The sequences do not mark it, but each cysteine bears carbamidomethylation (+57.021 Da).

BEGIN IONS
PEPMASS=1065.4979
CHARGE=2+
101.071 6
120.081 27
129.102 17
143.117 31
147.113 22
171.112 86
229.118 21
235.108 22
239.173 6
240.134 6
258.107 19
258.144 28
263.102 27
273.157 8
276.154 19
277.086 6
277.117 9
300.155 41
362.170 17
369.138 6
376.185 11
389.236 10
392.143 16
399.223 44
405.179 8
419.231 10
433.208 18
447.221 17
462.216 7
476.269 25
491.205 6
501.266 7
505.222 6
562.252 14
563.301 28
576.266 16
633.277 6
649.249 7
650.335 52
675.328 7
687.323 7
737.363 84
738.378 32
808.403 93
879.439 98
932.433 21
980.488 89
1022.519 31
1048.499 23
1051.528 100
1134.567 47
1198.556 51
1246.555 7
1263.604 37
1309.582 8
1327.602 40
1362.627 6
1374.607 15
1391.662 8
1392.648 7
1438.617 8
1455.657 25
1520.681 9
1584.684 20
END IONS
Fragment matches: 147.113 y1 | 276.154 y2 | 389.236 y3 | 476.269 y4 | 563.301 y5 | 650.335 y6 | 737.363 y7 | 808.403 y8 | 879.439 y9 | 980.488 y10 | 1051.528 y11 | 1198.556 y12 | 1327.602 y13 | 1455.657 y14 | 1584.684 y15 | 171.112 b2 | 399.223 b4 | 675.328 b6 | 932.433 b8 | 129.102 y1-H2O | 258.144 y2-H2O | 1134.567 y12-CH4SO | 1263.604 y13-CH4SO | 1309.582 y13-H2O | 1391.662 y14-CH4SO | 1438.617 y14-NH3 | 143.117 a2 | 229.118 int. LD | 235.108 int. DF-CO | 258.107 int. EQ | 263.102 int. DF | 277.086 int. EM(+15.99) | 277.117 int. FE | 300.155 int. ALD | 376.185 int. LDF | 392.143 int. DFE | 405.179 int. FEQ | 447.221 int. ALDF | 101.071 imm(Q) | 120.081 imm(F)
Match: VALDFEQEM(+15.99)ATAASSSSLEK [99%]
Modified residues: oxidation on M9; Monoisotopic mass: 2128.9834 Da; Explained intensity: 83%; Observed mass: 2128.981 Da; Cleavage: one end was not made by the enzyme

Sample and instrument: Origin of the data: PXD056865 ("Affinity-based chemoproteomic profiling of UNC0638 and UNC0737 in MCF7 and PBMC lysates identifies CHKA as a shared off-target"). Sample origin: Homo sapiens. The sample: strain: peripheral blood mononuclear cells; material: whole cell lysate; extract: affinity pull-down on immobilised UNC0965 (biotinylated UNC0638). Peptides were produced with trypsin as the protease. Instrument | Q Exactive. Charge deconvolution was applied to those fragments whose charge was readable.